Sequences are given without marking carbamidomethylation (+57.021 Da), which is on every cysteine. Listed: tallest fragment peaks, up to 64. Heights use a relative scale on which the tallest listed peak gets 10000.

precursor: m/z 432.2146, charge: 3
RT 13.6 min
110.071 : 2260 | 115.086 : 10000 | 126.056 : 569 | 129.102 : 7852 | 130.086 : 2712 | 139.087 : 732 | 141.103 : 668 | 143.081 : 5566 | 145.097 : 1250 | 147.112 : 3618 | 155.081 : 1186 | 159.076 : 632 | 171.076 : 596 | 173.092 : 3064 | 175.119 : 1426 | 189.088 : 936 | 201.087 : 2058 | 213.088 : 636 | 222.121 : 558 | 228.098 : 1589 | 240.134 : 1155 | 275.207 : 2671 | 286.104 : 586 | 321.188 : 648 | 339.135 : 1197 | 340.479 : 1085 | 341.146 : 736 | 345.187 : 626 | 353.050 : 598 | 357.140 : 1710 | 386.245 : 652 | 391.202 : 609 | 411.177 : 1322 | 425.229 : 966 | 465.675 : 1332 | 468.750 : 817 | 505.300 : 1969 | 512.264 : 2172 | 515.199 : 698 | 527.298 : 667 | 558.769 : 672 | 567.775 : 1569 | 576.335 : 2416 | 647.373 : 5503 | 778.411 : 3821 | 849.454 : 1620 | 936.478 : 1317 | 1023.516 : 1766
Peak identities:
115.086 → a2
129.102 → y1-H2O
143.081 → b2
647.373 → y6
778.411 → y7
147.112 → y1
173.092 → AT internal
130.086 → y1-NH3
275.207 → y2
576.335 → y5
512.264 → y10^2+
201.087 → AE internal
505.300 → y4
1023.516 → y10
849.454 → y8
567.775 → y11-H2O^2+
936.478 → y9
145.097 → AT-CO internal
155.081 → AT-H2O internal
425.229 → y8^2+
468.750 → y9^2+
341.146 → b4-H2O
386.245 → y3-H2O
159.076 → SA internal
Ranking:
- AAESSAMAATEKK 99%
Modified residues: none
Molecular formula: C52H91N15O21S
Precursor mass error: -1.2 ppm
Bond coverage: 10 of 12
From protein: NADH dehydrogenase [ubiquinone] 1 alpha subcomplex subunit 7 (Ndufa7, Q9Z1P6)
Location: 81-93

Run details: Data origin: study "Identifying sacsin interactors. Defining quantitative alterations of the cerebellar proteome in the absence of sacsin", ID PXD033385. Organisms in this study: Homo sapiens and Mus musculus. Enzyme: trypsin. Fragmentation was done with HCD.